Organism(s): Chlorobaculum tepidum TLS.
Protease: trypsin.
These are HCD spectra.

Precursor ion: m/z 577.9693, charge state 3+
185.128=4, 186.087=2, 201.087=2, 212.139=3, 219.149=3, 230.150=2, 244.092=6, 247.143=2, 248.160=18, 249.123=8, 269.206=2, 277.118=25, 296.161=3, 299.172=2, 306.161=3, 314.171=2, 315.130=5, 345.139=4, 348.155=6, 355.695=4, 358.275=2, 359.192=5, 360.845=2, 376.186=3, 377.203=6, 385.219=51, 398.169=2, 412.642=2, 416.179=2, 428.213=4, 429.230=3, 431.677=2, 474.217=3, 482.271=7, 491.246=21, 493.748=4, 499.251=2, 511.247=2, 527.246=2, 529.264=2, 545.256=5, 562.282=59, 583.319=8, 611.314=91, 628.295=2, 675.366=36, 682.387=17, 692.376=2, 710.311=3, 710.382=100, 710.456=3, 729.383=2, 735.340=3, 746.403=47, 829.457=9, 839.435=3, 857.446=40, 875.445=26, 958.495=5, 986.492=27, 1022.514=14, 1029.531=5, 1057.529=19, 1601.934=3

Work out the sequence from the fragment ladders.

With a charge of 3+, the precursor at m/z 577.9693 amounts to 1730.886 Da as a neutral molecule.

y series, C-terminal end first, starting from the mass of water plus a proton (19.018):
y2 248.160: +229.142 = a gap that could be K + T
y3 377.203: +129.043 = E
y4 491.246: +114.043 = N
y5 562.282: +71.036 = A
y6 675.366: +113.084 = L/I
y7 746.403: +71.037 = A
y8 875.445: +129.042 = E
y9 1022.514: +147.069 = F
Gap from the last y ion to MH+: 709.38 = an unresolved gap

b ladder as read from the N-terminus, with a proton (1.007) as the base:
b(n) 385.219: +384.212 = an unresolved gap
b(n) 482.271: +97.052 = P
b(n) 611.314: +129.043 = E
b(n) 710.382: +99.068 = V
b(n) 857.446: +147.064 = F
b(n) 986.492: +129.046 = E
b(n) 1057.529: +71.037 = A

Together the steps give <gap 384.212>PEVFEALANE<gap 229.142>, with each open stretch written as its mass. Mass does not tell L from I, so L stands for either.

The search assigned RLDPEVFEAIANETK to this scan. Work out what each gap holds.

The gap of 384.212 is RLD, calculated 384.212.
The gap of 229.142 is TK, calculated 229.143.
The peptide's calculated mass is 1730.884 Da.

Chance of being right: 99%
Assignments:
185.128: int. AI
186.087: int. AN
201.087: int. EA
219.149: int. VF-CO
230.150: y2-H2O
244.092: int. NE
247.143: int. VF
248.160: y2
249.123: int. FE-CO
277.118: int. FE
296.161: int. EAI-H2O
299.172: int. IAN
306.161: b5²⁺
314.171: int. EAI
315.130: int. ANE
345.139: int. NET
348.155: int. FEA
355.695: b6²⁺
359.192: y3-H2O
376.186: int. EVF
377.203: y3
385.219: b3
416.179: int. ANET
428.213: int. IANE
429.230: b7²⁺
474.217: y4-NH3
482.271: b4
491.246: y4
493.748: b8²⁺
529.264: b9²⁺
545.256: y5-NH3
562.282: y5
583.319: a5
611.314: b5
675.366: y6
682.387: a6
692.376: b6-H2O
710.382: b6
729.383: y7-NH3
746.403: y7
829.457: a7
839.435: b7-H2O
857.446: b7
875.445: y8
958.495: a8
986.492: b8
1022.514: y9
1029.531: a9
1057.529: b9